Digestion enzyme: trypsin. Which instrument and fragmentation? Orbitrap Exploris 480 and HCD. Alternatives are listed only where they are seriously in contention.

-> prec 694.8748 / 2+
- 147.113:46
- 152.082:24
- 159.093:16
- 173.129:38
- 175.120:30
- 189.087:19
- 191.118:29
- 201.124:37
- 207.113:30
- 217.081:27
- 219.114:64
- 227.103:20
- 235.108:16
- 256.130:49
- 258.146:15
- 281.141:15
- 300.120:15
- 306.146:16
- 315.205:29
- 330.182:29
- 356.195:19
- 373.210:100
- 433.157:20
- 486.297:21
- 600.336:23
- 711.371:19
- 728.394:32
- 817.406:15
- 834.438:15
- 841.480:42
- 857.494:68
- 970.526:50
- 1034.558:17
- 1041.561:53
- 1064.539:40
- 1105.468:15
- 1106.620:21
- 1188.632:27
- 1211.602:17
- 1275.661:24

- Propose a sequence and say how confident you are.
  ISFAEIQNLPEK
Est. probability: 99%

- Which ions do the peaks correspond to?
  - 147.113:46 y(1)
- 152.082:24 n/a
- 159.093:16 n/a
- 173.129:38 a(2)
- 175.120:30 n/a
- 189.087:19 n/a
- 191.118:29 int FA-CO
- 201.124:37 b(2)
- 207.113:30 int SF-CO
- 217.081:27 n/a
- 219.114:64 int FA
- 227.103:20 int PE
- 235.108:16 int SF
- 256.130:49 n/a
- 258.146:15 y(2)-H2O
- 281.141:15 n/a
- 300.120:15 n/a
- 306.146:16 int SFA
- 315.205:29 n/a
- 330.182:29 b(3)-H2O
- 356.195:19 int IQN
- 373.210:100 y(3)
- 433.157:20 n/a
- 486.297:21 y(4)
- 600.336:23 y(5)
- 711.371:19 y(6)-NH3
- 728.394:32 y(6)
- 817.406:15 n/a
- 834.438:15 n/a
- 841.480:42 y(7)
- 857.494:68 n/a
- 970.526:50 y(8)
- 1034.558:17 n/a
- 1041.561:53 y(9)
- 1064.539:40 n/a
- 1105.468:15 n/a
- 1106.620:21 n/a
- 1188.632:27 y(10)
- 1211.602:17 n/a
- 1275.661:24 y(11)

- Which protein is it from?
  Uncharacterized protein (A0A8R2M6R1), residues 42 to 53 (shared; other genes: 1).

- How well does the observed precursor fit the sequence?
  Calculated m/z 694.8746 implies an error of +0.2 ppm.

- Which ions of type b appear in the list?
  b2.